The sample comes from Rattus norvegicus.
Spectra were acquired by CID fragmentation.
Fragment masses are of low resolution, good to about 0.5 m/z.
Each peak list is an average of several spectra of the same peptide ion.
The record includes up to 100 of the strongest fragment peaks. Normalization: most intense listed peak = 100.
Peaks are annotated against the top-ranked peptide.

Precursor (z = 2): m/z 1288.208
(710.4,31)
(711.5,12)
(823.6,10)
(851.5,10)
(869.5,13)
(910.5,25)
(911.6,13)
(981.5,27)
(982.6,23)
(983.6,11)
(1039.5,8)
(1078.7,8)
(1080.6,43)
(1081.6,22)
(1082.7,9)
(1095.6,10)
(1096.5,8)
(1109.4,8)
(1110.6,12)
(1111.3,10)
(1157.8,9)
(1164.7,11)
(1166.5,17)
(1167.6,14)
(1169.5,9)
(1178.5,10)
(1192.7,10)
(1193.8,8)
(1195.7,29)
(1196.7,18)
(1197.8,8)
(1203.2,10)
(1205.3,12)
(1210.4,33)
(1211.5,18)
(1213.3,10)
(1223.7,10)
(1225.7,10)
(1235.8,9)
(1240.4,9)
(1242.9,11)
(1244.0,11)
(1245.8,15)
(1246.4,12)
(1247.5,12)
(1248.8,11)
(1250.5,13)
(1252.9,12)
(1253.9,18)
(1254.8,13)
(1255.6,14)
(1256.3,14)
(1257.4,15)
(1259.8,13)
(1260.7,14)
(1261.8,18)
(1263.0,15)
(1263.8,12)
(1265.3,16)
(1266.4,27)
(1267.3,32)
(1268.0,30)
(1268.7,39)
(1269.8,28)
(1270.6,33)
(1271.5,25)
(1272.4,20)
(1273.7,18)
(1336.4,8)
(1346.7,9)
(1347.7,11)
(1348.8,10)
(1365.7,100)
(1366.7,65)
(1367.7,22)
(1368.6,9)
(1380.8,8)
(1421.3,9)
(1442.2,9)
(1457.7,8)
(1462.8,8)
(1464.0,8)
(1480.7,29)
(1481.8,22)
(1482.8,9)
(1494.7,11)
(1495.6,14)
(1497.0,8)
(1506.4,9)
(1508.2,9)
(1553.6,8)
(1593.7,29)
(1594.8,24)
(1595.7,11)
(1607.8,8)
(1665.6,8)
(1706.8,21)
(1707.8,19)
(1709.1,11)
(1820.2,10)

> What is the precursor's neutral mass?
The value is 2574.401 Da, the product of (m/z − 1.00728) and 2.

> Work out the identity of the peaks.
710.4 y6, 823.6 y7, 910.5 y8, 981.5 y9, 1080.6 y10, 1195.7 y11, 1365.7 y13, 1480.7 y14, 1593.7 y15, 1706.8 y16, 1110.6 y22^2, 869.5 b9, 1095.6 b11, 1210.4 b12, 1380.8 b14, 1462.8 y14-H2O, 851.5 b9-H2O, 711.5 y6 isotope, 911.6 y8 isotope, 1081.6 y10 isotope, 1096.5 b11 isotope, 1196.7 y11 isotope, 1211.5 b12 isotope, 1366.7 y13 isotope, 1481.8 y14 isotope, 1707.8 y16 isotope

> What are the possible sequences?
ILESAGGQIIIDGIDVASIGLHDLR (confidence 99%)

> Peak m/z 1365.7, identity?
The ion at m/z 1365.7 is y13, corresponding to the last 13 residues (GIDVASIGLHDLR), charge 1+.

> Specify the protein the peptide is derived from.
ATP-binding cassette sub-family C member 2 (Abcc2, Q63120), residues 1346 to 1370.